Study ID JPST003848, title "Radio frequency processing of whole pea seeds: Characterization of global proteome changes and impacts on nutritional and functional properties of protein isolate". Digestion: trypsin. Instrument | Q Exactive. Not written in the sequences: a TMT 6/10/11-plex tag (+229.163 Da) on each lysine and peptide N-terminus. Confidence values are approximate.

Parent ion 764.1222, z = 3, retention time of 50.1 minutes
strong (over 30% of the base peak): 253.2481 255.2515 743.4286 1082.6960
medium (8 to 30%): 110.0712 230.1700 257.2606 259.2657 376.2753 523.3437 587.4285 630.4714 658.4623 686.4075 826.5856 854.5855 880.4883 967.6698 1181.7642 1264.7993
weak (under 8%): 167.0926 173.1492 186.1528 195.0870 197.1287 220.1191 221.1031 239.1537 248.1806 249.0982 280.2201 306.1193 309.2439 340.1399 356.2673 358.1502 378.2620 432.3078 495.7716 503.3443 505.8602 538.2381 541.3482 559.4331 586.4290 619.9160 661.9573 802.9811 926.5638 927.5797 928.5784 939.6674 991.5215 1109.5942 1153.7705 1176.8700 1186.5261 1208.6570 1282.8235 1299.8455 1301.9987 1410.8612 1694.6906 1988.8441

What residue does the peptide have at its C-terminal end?
Lysine [K].

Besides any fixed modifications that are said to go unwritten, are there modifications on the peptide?
No modification to report.

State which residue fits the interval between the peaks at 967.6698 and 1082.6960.
Subtraction gives 115.0262, which matches the residue mass of aspartate (D) (115.0269).

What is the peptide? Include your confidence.
KAPVIDVTQHGYFK
Confidence: 0.99

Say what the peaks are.
b6	1082.6960
y4	743.4286
b4	854.5855
cleaved tag	230.1700
a4	826.5856
immonium H	110.0712
y5	880.4883
b1	587.4285
b2	658.4623
y2	523.3437
y1	376.2753
b7	1181.7642
a2	630.4714
y3	686.4075
b8-H2O	1264.7993
b5	967.6698
b8	1282.8235
a1	559.4331
b9	1410.8612
HG internal	195.0870
a7	1153.7705
b3^2	378.2620
HGY internal	358.1502
b11^2	802.9811
y6-NH3	991.5215
y7	1109.5942
y8	1208.6570
HG-CO internal	167.0926
PV internal	197.1287

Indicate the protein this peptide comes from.
60S ribosomal protein L27a-3 (KIW84_045217, A0A9D5ATY2, Pisum sativum), residues 95 to 108 (not unique: other genes encoding it, 2).

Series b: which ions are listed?
b1, b2, b3, b4, b5, b6, b7, b8, b9 and b11.

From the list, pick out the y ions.
y1, y2, y3, y4, y5, y7 and y8.

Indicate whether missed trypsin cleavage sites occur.
Yes, 1: after K1.